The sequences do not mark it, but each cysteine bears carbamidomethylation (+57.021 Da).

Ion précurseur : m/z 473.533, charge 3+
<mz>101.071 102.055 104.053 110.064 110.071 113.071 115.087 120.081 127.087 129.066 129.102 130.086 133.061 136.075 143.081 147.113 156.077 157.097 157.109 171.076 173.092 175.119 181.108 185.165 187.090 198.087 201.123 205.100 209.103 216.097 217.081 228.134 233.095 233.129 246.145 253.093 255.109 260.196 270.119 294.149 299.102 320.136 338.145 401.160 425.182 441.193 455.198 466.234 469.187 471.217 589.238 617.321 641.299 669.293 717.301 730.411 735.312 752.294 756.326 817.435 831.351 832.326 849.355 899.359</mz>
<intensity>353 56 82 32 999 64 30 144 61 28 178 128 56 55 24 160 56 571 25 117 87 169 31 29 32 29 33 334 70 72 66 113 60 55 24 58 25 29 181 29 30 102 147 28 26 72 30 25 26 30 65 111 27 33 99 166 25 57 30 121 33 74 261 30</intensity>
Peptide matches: {"TMEAHPYSTMHN": 0.99}
Mods: none | Formula: C59H87N17O20S2 | Calculated monoisotopic mass: 1417.5755 Da | Explained intensity: 44% | Cleavages seen: 7 of 11 | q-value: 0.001 | Observed mass: 1417.577 Da
Identified fragments:
| m/z | ion |
|---|---|
| 102.055 | immonium E |
| 104.053 | immonium M |
| 110.071 | immonium H |
| 133.061 | y1 |
| 136.075 | immonium Y |
| 205.100 | a2 |
| 233.095 | b2 |
| 253.093 | y2-NH3 |
| 270.119 | y2 |
| 320.136 | EAH-H2O internal |
| 338.145 | EAH internal |
| 401.160 | y3 |
| 425.182 | y7^2 |
| 469.187 | MEAH internal |
| 589.238 | y5 |
| 717.301 | PYSTMH internal |
| 752.294 | y6 |
| 831.351 | y7-H2O |
| 832.326 | y7-NH3 |
| 849.355 | y7 |
| 899.359 | b8-H2O |

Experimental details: Protease: trypsin. Note that the instrument was Q Exactive Plus.